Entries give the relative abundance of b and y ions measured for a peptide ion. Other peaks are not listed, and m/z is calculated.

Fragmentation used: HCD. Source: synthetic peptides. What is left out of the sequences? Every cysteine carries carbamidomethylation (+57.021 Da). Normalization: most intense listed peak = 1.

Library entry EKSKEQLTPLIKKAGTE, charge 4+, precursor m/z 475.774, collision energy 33
148.0604:1.00[y1] 249.1081:0.06[y2] 258.1448:0.04[b2] 317.1819:0.10[y6(2+)] 345.1768:0.06[b3] 373.7240:0.06[y7(2+)]
430.2660:0.08[y8(2+)] 472.7560:0.10[b8(2+)] 478.7924:0.61[y9(2+)] 505.2617:0.43[y5] 521.2824:0.10[b9(2+)] 529.3162:0.31[y10(2+)]
548.3173:0.41[y15(3+)] 577.8244:0.04[b10(2+)] 585.8583:0.12[y11(2+)] 591.0156:0.06[y16(3+)] 633.3566:0.82[y6] 634.3665:0.22[b11(2+)]
649.8876:0.06[y12(2+)] 714.4089:0.16[y13(2+)] 746.4407:0.47[y7] 859.5247:0.06[y8] 944.5048:0.04[b8] 956.5775:0.14[y9]
1057.6252:0.04[y10]

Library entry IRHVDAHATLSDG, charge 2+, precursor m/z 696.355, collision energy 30
191.0663:0.05[y2] 270.1924:0.08[b2] 278.0983:0.13[y3] 391.1823:0.04[y4] 415.2250:0.46[b7(2+)] 450.7436:0.66[b8(2+)]
501.2674:1.00[b9(2+)] 506.3198:0.10[b4] 557.8094:0.45[b10(2+)] 563.2672:0.05[y6] 601.3254:0.31[b11(2+)] 621.3467:0.42[b5]
639.8129:0.06[y12(2+)] 658.8389:0.54[b12(2+)] 692.3839:0.22[b6] 700.3260:0.07[y7] 771.3632:0.11[y8] 829.4427:0.35[b7]
900.4799:0.26[b8] 1001.5275:0.07[b9]

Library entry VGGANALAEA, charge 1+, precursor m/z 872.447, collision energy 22
285.1557:0.03[b4] 290.1347:0.02[y3] 399.1987:0.14[b5] 403.2187:0.03[y4] 470.2358:0.39[b6] 474.2558:0.05[y5]
583.3198:1.00[b7] 588.2988:0.09[y6] 654.3569:0.87[b8] 659.3359:0.01[y7] 716.3574:0.04[y8] 773.3788:0.03[y9]
783.3995:0.79[b9]

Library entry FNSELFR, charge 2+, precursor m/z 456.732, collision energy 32
175.1190:0.24[y1] 262.1186:0.21[b2] 322.1874:0.22[y2] 349.1506:0.03[b3] 435.2714:0.50[y3] 564.3140:0.19[y4]
651.3461:1.00[y5] 765.3890:0.50[y6]

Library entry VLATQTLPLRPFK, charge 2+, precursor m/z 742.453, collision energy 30
147.1128:0.18[y1] 213.1598:0.37[b2] 284.1969:0.17[b3] 294.1812:0.02[y2] 385.2445:0.08[b4] 391.2340:0.08[y3]
486.3055:0.02[y8(2+)] 513.3031:0.02[b5] 547.3351:0.07[y4] 550.3348:0.04[y9(2+)] 600.8586:0.14[y10(2+)] 614.3508:0.07[b6]
636.3771:0.18[y11(2+)] 692.9192:0.08[y12(2+)] 757.4719:1.00[y6] 870.5560:0.27[y7] 971.6036:0.43[y8] 1093.6729:0.06[b10]
1099.6622:0.23[y9] 1200.7100:0.16[y10] 1271.7471:0.23[y11]

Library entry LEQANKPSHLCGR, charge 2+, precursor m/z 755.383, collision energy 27
371.1925:0.11[b3] 634.3198:0.44[y11(2+)] 826.3988:1.00[y7] 954.4938:0.11[y8] 1068.5367:0.11[y9]

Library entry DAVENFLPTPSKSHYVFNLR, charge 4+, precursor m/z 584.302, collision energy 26
175.1190:0.01[y1] 187.0713:0.24[b2] 286.1397:0.09[b3] 415.1823:0.01[b4] 449.9105:0.03[y11(3+)] 515.9439:0.19[y13(3+)]
529.2253:0.02[b5] 549.3143:0.04[y4] 553.6386:0.08[y14(3+)] 602.6614:0.03[y15(3+)] 625.8356:0.01[y10(2+)] 640.6757:0.12[y16(3+)]
648.3828:0.03[y5] 674.3621:0.39[y11(2+)] 676.2937:0.13[b6] 683.6899:0.26[y17(3+)] 716.7127:0.17[y18(3+)] 724.8859:0.06[y12(2+)]
740.3918:0.03[y19(3+)] 762.3781:0.09[b14(2+)] 773.4122:1.00[y13(2+)] 789.3777:0.01[b7] 811.4461:0.04[y6] 829.9543:0.09[y14(2+)]
903.4885:0.05[y15(2+)] 960.5099:0.03[y16(2+)] 1035.5370:0.01[y8]

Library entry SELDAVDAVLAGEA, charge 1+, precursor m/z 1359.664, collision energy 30
217.0819:0.16[b2] 330.1660:0.11[b3] 347.1561:0.07[y4] 445.1929:0.28[b4] 460.2402:0.08[y5] 516.2300:0.50[b5]
615.2985:0.48[b6] 730.3254:0.42[b7] 745.3727:0.06[y8] 801.3625:1.00[b8] 900.4309:0.40[b9] 1013.5150:0.09[b10]